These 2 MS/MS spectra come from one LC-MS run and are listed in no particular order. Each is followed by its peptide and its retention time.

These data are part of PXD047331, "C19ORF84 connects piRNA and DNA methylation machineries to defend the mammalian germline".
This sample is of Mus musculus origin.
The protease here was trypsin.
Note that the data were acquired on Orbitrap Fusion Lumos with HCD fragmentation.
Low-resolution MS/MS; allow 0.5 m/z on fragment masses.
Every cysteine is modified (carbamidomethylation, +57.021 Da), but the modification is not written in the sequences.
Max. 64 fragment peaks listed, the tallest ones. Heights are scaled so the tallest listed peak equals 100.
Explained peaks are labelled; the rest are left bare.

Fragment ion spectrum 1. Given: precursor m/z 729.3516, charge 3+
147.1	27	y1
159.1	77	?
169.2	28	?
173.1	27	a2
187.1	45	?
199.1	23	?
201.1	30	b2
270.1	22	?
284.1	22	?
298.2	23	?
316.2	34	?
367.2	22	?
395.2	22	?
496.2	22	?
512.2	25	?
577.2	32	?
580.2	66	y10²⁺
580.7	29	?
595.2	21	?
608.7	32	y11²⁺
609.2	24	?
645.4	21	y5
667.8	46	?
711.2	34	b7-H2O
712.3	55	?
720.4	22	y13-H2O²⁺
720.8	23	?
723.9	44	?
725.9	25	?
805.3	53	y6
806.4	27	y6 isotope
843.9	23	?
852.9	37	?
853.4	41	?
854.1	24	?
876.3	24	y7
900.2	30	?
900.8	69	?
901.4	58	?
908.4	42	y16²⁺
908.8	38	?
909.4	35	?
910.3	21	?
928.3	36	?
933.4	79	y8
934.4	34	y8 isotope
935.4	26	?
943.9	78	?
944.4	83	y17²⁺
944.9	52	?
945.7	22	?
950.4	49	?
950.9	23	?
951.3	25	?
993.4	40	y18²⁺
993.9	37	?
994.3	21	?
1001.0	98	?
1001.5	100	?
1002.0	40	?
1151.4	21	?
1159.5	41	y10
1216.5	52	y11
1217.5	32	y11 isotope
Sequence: AEVADDKQLGPEGACQQLEK
Estimated confidence: 99%
Recorded at 100.3 min

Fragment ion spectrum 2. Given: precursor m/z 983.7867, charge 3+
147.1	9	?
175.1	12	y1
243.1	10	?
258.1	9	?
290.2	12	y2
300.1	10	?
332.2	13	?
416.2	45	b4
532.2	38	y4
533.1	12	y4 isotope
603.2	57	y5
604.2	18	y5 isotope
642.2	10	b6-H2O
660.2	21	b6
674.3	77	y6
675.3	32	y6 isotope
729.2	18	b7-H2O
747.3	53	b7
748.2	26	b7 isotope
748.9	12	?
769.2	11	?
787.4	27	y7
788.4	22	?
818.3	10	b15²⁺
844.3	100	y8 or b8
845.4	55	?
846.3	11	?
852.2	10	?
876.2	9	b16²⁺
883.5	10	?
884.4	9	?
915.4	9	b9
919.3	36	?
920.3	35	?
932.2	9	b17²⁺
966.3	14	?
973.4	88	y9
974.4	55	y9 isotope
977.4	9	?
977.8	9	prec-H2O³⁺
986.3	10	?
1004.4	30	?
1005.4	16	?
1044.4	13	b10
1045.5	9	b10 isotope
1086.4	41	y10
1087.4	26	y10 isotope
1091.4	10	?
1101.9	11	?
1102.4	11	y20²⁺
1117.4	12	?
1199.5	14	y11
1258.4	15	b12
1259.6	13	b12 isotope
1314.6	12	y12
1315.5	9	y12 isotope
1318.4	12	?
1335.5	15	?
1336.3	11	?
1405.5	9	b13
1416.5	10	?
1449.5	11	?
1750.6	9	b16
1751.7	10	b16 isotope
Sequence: ASQEPFSPAEDVM(ox)ETDLLEGLAANQDR
Estimated confidence: 99%
Recorded at 140.9 min